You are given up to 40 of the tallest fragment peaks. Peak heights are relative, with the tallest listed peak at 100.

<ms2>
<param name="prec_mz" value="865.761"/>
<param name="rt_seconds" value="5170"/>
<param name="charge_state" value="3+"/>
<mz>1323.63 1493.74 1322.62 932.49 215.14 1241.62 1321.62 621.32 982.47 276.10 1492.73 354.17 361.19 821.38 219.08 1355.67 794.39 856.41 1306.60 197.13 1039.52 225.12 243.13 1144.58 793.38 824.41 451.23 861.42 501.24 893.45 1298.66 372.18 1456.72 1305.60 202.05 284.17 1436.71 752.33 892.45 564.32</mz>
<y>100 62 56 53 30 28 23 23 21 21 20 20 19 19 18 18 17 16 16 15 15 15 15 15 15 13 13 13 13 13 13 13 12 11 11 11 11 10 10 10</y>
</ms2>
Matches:
1. ELEFLGWYTTGGPPDPSDIHVHK	highly likely, 90%
PTMs: none | Formula: C120H171N29O36 | Theoretical neutral mass: 2594.2442 Da | Share of listed intensity explained: 35% | Backbone bonds with an ion: 10 of 22 | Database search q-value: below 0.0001 | Protein's organism: Homo sapiens | Neutral mass: 2594.261 Da
Matched peaks: 284.17 y2; 932.49 y8; 1144.58 y10; 1241.62 y11; 621.32 y11²⁺; 1298.66 y12; 1355.67 y13; 1456.72 y14; 982.47 y18²⁺; 243.13 b2; 372.18 b3; 225.12 b2-H2O; 354.17 b3-H2O; 501.24 b4-H2O; 215.14 a2

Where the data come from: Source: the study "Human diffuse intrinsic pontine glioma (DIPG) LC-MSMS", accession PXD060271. The sample originates from Homo sapiens. Enzymatic digestion was performed using trypsin. Instrument used: Q Exactive HF. Fragmentation used: HCD.